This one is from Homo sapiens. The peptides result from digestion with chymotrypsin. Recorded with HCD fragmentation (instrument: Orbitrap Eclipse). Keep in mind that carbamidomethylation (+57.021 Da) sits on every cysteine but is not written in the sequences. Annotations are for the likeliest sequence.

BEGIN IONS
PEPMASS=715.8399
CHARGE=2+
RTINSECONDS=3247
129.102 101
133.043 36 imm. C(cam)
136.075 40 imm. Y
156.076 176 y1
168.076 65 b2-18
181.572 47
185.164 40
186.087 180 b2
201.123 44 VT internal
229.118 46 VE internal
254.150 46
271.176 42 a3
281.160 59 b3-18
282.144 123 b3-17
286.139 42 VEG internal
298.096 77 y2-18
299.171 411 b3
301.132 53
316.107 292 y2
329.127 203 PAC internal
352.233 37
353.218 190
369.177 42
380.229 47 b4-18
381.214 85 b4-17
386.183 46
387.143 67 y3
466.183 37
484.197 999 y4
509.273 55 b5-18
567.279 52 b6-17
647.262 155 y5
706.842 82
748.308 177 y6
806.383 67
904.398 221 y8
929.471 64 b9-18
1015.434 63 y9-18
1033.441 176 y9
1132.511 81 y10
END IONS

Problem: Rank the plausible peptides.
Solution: QGLVEGVTYPACH, 99%

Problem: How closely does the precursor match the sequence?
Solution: m/z calculated: 715.8403. Resulting error: -0.5 ppm.

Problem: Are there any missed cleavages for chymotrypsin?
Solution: 1 altogether: after L3.

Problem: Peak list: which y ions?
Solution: y1, y2, y3, y4, y5, y6, y8, y9 and y10.